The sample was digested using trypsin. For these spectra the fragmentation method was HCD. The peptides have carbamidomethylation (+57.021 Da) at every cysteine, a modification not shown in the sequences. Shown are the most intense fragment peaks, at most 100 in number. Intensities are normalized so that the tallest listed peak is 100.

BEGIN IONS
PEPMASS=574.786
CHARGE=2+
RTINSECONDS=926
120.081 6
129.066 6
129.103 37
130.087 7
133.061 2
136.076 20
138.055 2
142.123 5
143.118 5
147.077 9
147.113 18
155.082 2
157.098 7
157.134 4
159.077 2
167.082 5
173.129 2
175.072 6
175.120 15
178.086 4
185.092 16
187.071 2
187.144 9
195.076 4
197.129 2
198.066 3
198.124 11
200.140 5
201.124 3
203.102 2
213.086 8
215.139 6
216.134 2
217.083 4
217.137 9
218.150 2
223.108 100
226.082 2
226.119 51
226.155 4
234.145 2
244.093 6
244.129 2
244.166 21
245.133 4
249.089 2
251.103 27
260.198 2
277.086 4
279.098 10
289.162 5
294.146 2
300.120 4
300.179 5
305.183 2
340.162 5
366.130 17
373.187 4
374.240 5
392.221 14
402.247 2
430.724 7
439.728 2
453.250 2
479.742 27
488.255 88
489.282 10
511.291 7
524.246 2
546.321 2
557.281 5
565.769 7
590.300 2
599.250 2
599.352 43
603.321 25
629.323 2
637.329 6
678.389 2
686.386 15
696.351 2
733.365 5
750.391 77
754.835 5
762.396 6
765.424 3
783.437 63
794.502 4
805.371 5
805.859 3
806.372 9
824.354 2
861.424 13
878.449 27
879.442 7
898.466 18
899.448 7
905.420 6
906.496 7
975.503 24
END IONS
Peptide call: SYDPSPQNIK
Chance of being right: 99%
Molecular formula: C50H77N13O18
Calculated monoisotopic mass: 1147.5510 Da
Intensity explained: 37%
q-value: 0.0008
Observed mass: 1147.557 Da
Residues whose order the peaks leave open: S1-Y2, P6-Q7
Fragment assignments: y1-H2O = 129.103; y1-NH3 = 130.087; Y immonium = 136.076; y1 = 147.113; a2 = 223.108; b2 = 251.103; y2 = 260.198; int(DPS) = 300.120; y5^2 = 300.179; int(PQN) = 340.162; b3 = 366.130; y3 = 374.240; y7^2 = 392.221; int(PQNI) = 453.250; int(PSPQN) = 524.246; y5 = 599.352; int(PSPQNI) = 637.329; y6 = 686.386; y7-H2O = 765.424; y7 = 783.437; y8 = 898.466